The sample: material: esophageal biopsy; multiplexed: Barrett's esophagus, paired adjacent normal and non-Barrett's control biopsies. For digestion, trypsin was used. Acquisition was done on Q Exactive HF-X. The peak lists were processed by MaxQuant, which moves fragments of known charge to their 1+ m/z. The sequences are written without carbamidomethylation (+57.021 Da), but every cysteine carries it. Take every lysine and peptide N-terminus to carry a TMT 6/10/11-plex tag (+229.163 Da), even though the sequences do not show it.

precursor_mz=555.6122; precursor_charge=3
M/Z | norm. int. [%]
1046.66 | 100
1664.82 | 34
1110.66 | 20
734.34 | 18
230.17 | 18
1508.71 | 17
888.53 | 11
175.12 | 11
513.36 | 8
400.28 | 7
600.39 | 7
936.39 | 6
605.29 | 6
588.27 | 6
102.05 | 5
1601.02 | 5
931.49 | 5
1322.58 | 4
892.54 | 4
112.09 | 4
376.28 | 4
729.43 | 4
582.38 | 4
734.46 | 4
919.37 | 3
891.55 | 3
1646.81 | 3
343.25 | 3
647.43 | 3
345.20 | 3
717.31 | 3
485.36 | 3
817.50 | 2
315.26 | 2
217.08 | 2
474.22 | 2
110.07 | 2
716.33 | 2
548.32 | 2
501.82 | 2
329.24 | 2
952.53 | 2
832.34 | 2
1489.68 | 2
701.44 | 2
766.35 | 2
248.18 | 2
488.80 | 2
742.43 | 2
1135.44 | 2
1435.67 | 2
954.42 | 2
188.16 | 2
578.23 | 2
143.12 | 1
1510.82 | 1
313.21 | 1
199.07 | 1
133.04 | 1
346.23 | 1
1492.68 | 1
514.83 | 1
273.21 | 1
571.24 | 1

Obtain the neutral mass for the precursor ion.
1663.815 Da, from (m/z − 1.00728) × 3.

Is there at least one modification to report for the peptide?
No modification to report.

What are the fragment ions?
175.12 = y1, 605.29 = y4, 734.34 = y5, 936.39 = y7, 1322.58 = y11, 343.25 = b1, 400.28 = b2, 513.36 = b3, 600.39 = b4, 729.43 = b5, 931.49 = b7, 474.22 = y3-17, 588.27 = y4-17, 716.33 = y5-18, 717.31 = y5-17, 832.34 = y6-17, 919.37 = y7-17, 1135.44 = y9-17, 582.38 = b4-18, 315.26 = a1, 485.36 = a3, 701.44 = a5, 1664.82 = precursor, 102.05 = Imm-E, 112.09 = Imm-R-17, 133.04 = Imm-C(cam), 230.17 = intact tag

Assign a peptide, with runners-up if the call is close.
1. LGLSESDENCRR | 99%

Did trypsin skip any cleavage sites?
1 in total, after R11.

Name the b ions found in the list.
b1, b2, b3, b4, b5 and b7.